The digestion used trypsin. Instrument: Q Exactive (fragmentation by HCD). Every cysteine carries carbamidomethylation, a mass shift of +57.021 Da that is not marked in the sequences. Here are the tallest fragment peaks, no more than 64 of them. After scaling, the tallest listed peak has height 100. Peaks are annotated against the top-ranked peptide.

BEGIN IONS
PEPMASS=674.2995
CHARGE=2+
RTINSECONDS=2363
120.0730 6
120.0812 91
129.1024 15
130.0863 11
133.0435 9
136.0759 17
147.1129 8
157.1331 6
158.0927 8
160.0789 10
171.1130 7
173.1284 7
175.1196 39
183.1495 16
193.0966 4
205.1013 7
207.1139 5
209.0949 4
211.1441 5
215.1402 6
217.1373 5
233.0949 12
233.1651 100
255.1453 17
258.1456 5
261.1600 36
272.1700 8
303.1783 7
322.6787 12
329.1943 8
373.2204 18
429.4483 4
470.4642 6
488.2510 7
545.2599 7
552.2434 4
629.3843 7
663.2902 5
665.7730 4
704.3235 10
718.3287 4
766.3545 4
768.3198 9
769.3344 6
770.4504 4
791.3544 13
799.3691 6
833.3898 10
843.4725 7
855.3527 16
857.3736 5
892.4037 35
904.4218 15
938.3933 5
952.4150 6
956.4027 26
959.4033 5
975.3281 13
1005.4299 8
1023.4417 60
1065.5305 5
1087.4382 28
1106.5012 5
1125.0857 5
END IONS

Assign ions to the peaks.
175.1196,y1
552.2434,y4
768.3198,y6
855.3527,y7
956.4027,y8
1087.4382,y9
261.1600,b2
158.0927,y1-17
704.3235,y6-64
791.3544,y7-64
892.4037,y8-64
938.3933,y8-18
1023.4417,y9-64
233.1651,a2
205.1013,MT-28 internal
233.0949,MT internal
120.0812,imm. F

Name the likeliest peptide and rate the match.
FIMTSSEM[Oxidation]TER [99%]